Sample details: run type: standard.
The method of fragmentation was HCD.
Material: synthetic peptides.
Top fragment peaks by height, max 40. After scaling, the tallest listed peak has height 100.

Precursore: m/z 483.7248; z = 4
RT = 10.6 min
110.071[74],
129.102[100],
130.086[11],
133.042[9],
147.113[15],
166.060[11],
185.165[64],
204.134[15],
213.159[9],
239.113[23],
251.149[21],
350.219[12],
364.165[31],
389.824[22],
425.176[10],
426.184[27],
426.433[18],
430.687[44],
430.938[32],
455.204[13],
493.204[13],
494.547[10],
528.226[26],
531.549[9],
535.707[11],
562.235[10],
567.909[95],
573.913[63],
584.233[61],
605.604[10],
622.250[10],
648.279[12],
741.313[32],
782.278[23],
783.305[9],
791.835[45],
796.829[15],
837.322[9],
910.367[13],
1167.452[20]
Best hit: VIHTGEKPC(+57.02)KC(+57.02)EEC(+57.02)GK, probability 99%
PTMs: carbamidomethylation on C9, carbamidomethylation on C11 and carbamidomethylation on C14; Chemical formula: C78H130N24O27S3; Measured neutral mass: 1930.870 Da; Order not shown by the fragments: V1-I2, G5-E6
Assignments: {"129.102": "y1-18", "110.071": "H immonium", "185.165": "a2", "573.913": "y14^3", "584.233": "y9^2", "791.835": "y13^2", "430.687": "y14^4", "741.313": "y12^2", "430.938": "y14^4 iso1", "364.165": "y3", "528.226": "y13^3", "239.113": "int HT", "782.278": "y6", "389.824": "y9^3", "251.149": "int IH", "1167.452": "y9", "204.134": "y2", "147.113": "y1", "910.367": "y7", "493.204": "y4", "350.219": "b3", "648.279": "y10^2", "535.707": "y8^2", "130.086": "y1-17", "425.176": "int HTGE", "622.250": "y5", "494.547": "y12^3", "133.042": "C(cam) immonium", "213.159": "b2"}